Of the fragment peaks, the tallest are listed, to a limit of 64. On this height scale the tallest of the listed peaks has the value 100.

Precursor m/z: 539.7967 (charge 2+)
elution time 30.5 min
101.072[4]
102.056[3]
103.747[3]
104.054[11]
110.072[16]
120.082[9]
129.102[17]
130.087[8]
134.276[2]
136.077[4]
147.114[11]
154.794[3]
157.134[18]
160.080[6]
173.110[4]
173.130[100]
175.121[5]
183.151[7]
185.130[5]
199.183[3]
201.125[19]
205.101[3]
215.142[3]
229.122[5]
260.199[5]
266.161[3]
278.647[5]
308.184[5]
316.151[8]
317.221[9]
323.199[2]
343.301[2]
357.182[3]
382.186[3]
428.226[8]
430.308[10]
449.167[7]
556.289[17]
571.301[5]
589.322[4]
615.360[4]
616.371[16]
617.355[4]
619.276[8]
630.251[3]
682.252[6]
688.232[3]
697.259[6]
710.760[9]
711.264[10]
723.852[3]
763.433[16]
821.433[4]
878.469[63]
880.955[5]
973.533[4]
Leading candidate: SIDFGEIGIK
Chance of being right: 0.99
Not ruled out: -
Modified residues: none; Calculated monoisotopic mass: 1077.5706 Da; Share of listed intensity explained: 58%; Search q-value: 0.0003; From protein: Large ribosomal subunit protein uL16 (rplP, A0A4P6HNT5)
Fragment matches: 102.056: Imm-E, 120.082: Imm-F, 129.102: y1-H2O, 130.087: y1-NH3, 147.114: y1, 173.130: a2, 201.125: b2, 229.122: ID internal, 260.199: y2, 316.151: b3, 317.221: y3, 357.182: GEIG internal, 430.308: y4, 449.167: DFGE internal, 616.371: y6, 763.433: y7, 878.469: y8

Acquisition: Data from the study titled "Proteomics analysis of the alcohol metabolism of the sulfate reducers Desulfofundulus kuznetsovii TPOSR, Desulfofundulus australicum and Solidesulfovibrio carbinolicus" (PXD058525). Sample conditions: material: cells; genotype: wild type; treatment: electron donor: ethanol; dose: 20 mM; medium: sulfate basal medium with cobalt and vitamin B12; time: mid-exponential phase. Digestion was done with trypsin. Fragmentation by HCD; spectra measured on Orbitrap Exploris 480.